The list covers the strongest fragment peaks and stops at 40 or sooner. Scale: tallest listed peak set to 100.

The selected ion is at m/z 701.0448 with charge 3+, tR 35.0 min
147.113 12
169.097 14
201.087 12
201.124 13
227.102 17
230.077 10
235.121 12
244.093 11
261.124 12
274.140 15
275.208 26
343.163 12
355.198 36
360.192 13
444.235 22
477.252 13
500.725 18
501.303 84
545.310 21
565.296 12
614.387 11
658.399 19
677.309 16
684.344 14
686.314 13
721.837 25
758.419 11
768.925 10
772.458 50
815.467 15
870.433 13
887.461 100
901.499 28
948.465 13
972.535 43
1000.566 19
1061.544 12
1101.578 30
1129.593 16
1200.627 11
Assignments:
y1 +K 147.113
y2 +K 275.208
y4 +PE 501.303
y5 +L 614.387
y7 +AS 772.458
y8 +E 901.499
y9 +A 972.535
y10 +E 1101.578
b4 545.310
b5 +L 658.399
b7 +ND 887.461
b7^2 444.235
b9 +LE 1129.593
b9^2 565.296
b10 +A 1200.627
b7-NH3 870.433
EA internal 201.087
SL internal 201.124
PE internal 227.102
ND internal 230.077
PY internal 261.124
LND internal 343.163
PEK internal 355.198
PYV internal 360.192
Potential peptides: {"(+57.02)-KPYVLNDLEAEASLPEKK": 0.50, "K(+57.02)PYVLNDLEAEASLPEKK": 0.25}
Same sequence; the site is what is uncertain.
Neutral mass: 2100.113 Da

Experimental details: Derived from Homo sapiens. Recorded for this sample: strain: HEK293T; material: cells; treatment: paclitaxel (mitotic arrest); time: mitosis; medium: DMEM with 10% fetal bovine serum; extract: anti-FLAG immunoprecipitation, in-gel digest. Peptides were produced with trypsin as the protease. Spectra were acquired by HCD fragmentation; the instrument was Q Exactive HF.